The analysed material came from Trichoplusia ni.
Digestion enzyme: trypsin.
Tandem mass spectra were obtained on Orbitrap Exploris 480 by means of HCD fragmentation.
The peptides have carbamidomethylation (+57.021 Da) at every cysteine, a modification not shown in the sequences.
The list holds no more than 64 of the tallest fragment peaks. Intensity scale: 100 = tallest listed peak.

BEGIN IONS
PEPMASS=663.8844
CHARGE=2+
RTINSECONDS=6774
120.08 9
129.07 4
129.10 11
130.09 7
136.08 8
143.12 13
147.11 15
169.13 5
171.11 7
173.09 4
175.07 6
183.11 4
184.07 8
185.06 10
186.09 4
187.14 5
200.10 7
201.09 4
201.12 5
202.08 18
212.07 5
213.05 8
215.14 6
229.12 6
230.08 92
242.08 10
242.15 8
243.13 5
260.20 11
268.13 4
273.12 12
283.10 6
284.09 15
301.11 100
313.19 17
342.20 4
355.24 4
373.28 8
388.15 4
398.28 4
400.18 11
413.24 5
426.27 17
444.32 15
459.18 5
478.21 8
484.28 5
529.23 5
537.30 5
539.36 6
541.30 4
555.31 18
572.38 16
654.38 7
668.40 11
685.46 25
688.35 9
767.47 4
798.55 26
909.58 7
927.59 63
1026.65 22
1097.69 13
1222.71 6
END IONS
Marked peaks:
129.10	y1-H2O
130.09	y1-NH3
143.12	internal AV-CO
147.11	y1
171.11	internal AV
200.10	internal QA
201.12	internal VE-CO
202.08	a2
212.07	b2-H2O
213.05	b2-NH3
215.14	internal EI-CO
229.12	internal VE
230.08	b2
242.15	internal IQ
243.13	internal EI
260.20	y2
273.12	a3
283.10	b3-H2O
284.09	b3-NH3
301.11	b3
313.19	internal IQA
342.20	internal VEI
355.24	internal IIQ
373.28	y3
400.18	b4
413.24	internal AVEI
426.27	internal IIQA
444.32	y4
484.28	internal EIIQ
529.23	b5
572.38	y5
685.46	y6
798.55	y7
909.58	y8-H2O
927.59	y8
1026.65	y9
1097.69	y10
Rank 1: NDAVEIIQAIIK, very strong
Chemical formula: C59H103N15O19 | Precursor error: -0.9 ppm | Bond coverage: 10 of 11 | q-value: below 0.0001 | Species: Trichoplusia ni | Neutral mass: 1325.754 Da